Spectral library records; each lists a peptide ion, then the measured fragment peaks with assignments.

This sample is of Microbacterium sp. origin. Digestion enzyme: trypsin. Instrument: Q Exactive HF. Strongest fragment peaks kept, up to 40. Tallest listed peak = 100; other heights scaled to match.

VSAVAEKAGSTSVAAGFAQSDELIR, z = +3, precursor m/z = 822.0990
169.098 18 b_2-18
171.113 6 int(AV)
175.119 46 y_1
177.102 6 int(GF-28)
183.113 7
187.107 25 b_2
200.103 16 int(AQ)
205.096 6 int(GF)
211.107 6
228.134 32
240.134 40 b_3-18
258.145 40 b_3
276.135 7 int(AGF)
288.204 11 y_2
299.170 6 int(VAAG)
329.181 13 int(AEK)
329.219 22 a_4
357.214 14 b_4
401.287 13 y_3
458.225 6
514.268 6
530.332 25 y_4
557.298 12 b_6
645.354 14 y_5
732.386 54 y_6
831.425 6
842.437 6 y_7-18
843.417 15 y_7-17
860.447 57 y_7
884.444 5
902.457 13
931.484 84 y_8
973.499 7
1070.552 23 b_12-18
1078.551 47 y_9
1088.553 18 b_12
1135.574 100 y_10
1206.615 50 y_11
1258.673 6 b_14
1277.637 28 y_12
Certainty: highly likely, 90%

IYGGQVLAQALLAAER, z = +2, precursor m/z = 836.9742
129.102 19
136.076 96 Y immonium
139.398 10
169.134 12
175.120 67 y_1
187.143 13
243.109 38 int(GGQ)
249.159 64 a_2
277.153 11 b_2
295.139 13
302.531 20
406.173 17 int(YGGQ)
446.238 37 y_4
559.328 14 y_5
672.403 12 y_6
743.450 15 y_7
871.503 32 y_8
942.542 54 y_9
943.542 69
1055.628 75 y_10
1056.637 100
1154.683 34 y_11
1155.694 58
1397.789 53
Certainty: almost certain, 99%

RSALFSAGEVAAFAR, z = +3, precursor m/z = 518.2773
110.072 61
120.081 94 F immonium
129.103 51
131.118 50
136.076 34
143.118 15
159.077 25
159.092 31
175.119 85 y_1
185.057 15
185.165 43
187.072 25
187.108 15
201.124 31
242.151 13
244.092 15
256.094 32
274.104 42
399.212 28
428.263 14 b_4
464.263 45 y_4
512.296 46
535.298 100 y_5
611.362 14
634.365 37 y_6
644.356 14 b_6-18
662.353 12 b_6
682.400 13
683.401 27
705.397 12
753.438 32
790.419 32 b_8
820.427 27 y_8
824.472 44
825.477 77
891.472 14 y_9
919.469 52 b_9
923.534 12
924.547 38
1018.560 13
Certainty: almost certain, 99%

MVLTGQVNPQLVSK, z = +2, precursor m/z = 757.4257
110.072 9
129.102 14 y_1-18
130.087 6 y_1-17
147.113 9 y_1
158.100 23
159.077 3 int(TG)
186.087 6 int(GQ)
187.144 11 int(LT-28)
203.121 100 a_2
215.139 16 int(LT)
216.134 4 y_2-18
217.137 10
226.118 10 int(PQ)
231.116 80 b_2
234.145 24 y_2
245.132 5
287.135 10 int(TGQ)
289.187 3
316.167 4
333.214 14 y_3
339.203 9 int(PQL)
340.164 4 int(NPQ)
344.199 15 b_3
386.205 4 int(TGQV)
400.221 6 int(LTGQ)
438.270 8 int(PQLV)
445.249 6 b_4
446.300 9 y_4
453.247 6 int(NPQL)
552.317 6
671.410 47 y_6
785.450 27 y_7
884.524 18 y_8
937.502 4
976.512 3
995.559 4 y_9-17
1012.579 6 y_9
1069.602 38 y_10
1170.648 32 y_11
1283.734 18 y_12
Certainty: almost certain, 99%

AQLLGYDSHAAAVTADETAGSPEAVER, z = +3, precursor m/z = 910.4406
187.071 7 int(AD)
199.181 3
200.103 96 b_2
242.150 4 int(QL)
245.076 13 int(DE)
273.134 9
288.118 13 int(TAD)
301.129 13
304.161 12 y_2
313.187 63 b_3
328.114 7 int(DET-18)
346.125 4 int(DET)
399.153 8
403.230 7 y_3
417.160 8 int(TADE)
426.272 9 b_4
474.265 14 y_4
700.363 55 y_6
702.286 4
773.316 8
787.392 25 y_7
844.416 100 y_8
872.390 8
915.454 44 y_9
944.510 4
945.496 4
985.483 12 b_9
999.487 7
1016.499 35 y_10
1056.515 9 b_10
1098.552 3
1127.540 18 b_11
1145.545 13 y_11
1159.495 8
1198.580 15 b_12
1199.591 15 b_12 iso1
1260.571 17 y_12
1297.663 19 b_13
1331.600 9 y_13
1432.654 11 y_14
Certainty: almost certain, 99%